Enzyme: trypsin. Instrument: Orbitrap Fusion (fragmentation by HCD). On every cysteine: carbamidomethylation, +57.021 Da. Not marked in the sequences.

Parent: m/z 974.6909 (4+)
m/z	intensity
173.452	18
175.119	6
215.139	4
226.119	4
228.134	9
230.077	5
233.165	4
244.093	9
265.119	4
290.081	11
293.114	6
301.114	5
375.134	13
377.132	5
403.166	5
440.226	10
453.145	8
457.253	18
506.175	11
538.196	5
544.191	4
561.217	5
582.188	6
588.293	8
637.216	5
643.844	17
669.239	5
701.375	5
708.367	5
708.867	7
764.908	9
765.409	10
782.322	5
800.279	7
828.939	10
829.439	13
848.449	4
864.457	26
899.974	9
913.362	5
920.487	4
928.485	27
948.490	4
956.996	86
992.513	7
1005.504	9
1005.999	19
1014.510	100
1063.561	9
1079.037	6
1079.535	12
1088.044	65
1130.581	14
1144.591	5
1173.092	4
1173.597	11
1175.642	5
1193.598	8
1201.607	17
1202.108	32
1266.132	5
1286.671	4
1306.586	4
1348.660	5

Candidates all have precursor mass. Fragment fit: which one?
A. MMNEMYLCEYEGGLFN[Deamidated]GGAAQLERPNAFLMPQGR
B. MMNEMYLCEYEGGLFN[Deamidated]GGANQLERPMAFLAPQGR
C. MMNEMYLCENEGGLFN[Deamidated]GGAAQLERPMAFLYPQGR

A, peptide MMNEMYLCEYEGGLFN[Deamidated]GGAAQLERPNAFLMPQGR. The counts of b and y ions that match are 26 for A, 17 for B and 7 for C.

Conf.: secure, 99%
Peak identities:
- y1, 175.119
- int. PQ, 226.119
- int. GGL, 228.134
- int. N[Deamidated]GG, 230.077
- int. NE, 244.093
- int. EY-CO, 265.119
- int. CE, 290.081
- int. EY, 293.114
- int. N[Deamidated]GGA, 301.114
- int. MNE, 375.134
- b3, 377.132
- int. LCE, 403.166
- y4-NH3, 440.226
- int. CEY, 453.145
- y4, 457.253
- b4, 506.175
- int. NEMY, 538.196
- int. CEYE, 582.188
- y5, 588.293
- b5, 637.216
- y11(2+), 643.844
- y6, 701.375
- y12(2+), 708.367
- y12(2+) 13C, 708.867
- y13(2+), 764.908
- y13(2+) 13C, 765.409
- b6, 800.279
- y14(2+), 828.939
- y14(2+) 13C, 829.439
- y7, 848.449
- y15(2+), 864.457
- y16(2+), 899.974
- b7, 913.362
- y17(2+), 928.485
- y18-NH3(2+), 948.490
- y18(2+), 956.996
- y19-H2O(2+), 1005.504
- y19-NH3(2+), 1005.999
- y19(2+), 1014.510
- y20-H2O(2+), 1079.037
- y20-NH3(2+), 1079.535
- y20(2+), 1088.044
- y10, 1130.581
- y21(2+), 1144.591
- y22(2+), 1173.092
- y22(2+) 13C, 1173.597
- y23(2+), 1201.607
- y23(2+) 13C, 1202.108
- y24(2+), 1266.132
- y11, 1286.671